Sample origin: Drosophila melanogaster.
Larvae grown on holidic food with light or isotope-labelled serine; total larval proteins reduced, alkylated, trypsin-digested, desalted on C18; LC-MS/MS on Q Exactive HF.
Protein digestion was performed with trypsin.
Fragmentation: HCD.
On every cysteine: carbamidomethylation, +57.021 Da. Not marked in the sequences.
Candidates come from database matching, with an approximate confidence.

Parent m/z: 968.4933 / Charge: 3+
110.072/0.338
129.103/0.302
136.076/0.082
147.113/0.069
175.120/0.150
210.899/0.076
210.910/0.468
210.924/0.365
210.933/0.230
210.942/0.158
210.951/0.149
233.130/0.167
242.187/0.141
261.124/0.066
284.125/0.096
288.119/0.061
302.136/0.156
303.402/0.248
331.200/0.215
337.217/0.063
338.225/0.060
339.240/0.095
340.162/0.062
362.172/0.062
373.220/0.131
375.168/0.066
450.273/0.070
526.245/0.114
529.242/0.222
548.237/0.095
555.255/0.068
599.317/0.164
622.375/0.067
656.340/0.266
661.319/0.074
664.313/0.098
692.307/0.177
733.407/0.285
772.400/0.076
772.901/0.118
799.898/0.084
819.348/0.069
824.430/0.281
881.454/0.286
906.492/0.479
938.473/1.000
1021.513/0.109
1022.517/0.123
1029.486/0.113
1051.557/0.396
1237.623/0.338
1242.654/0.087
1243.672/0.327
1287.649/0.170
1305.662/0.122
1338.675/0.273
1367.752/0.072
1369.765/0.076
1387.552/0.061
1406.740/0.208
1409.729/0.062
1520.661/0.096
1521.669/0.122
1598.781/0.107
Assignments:
- 938.47: y(10)
- 1051.56: y(11)
- 1237.62: y(13)
- 881.45: y(9)
- 733.41: b(6)-H2O
- 824.43: y(8)
- 1338.68: y(14)
- 656.34: y(6)
- 1287.65: b(11)-H2O
- 599.32: y(5)
- 175.12: y(1)
- 373.22: y(3)
- 1305.66: b(11)
- 526.25: internal-WPNQ
- 1598.78: y(16)
- 284.13: internal-GPE
- 339.24: internal-PLK
- 548.24: internal-PYTGE
- 799.90: y(16)++
- 136.08: imm Y
- 661.32: y(14)-NH3++
- 450.27: b(4)-H2O
- 555.26: internal-PNQTN
- 622.38: internal-PLKPW
- 375.17: internal-NPY
- 340.16: internal-PNQ
- 362.17: internal-PYT
- 288.12: internal-TGE
Suggested sequence: EPLKPWPNQTNPYTGEIGGPAGPEPTR (high, 90%)
Mods: none | Monoisotopic mass: 2902.4250 Da | Intensity explained: 46% | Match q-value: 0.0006 | Precursor neutral mass: 2902.458 Da | Order not fixed by the main ion series: E1-N11, P12-Y13, G15-E16, P20-A21, P23-E24, P25-T26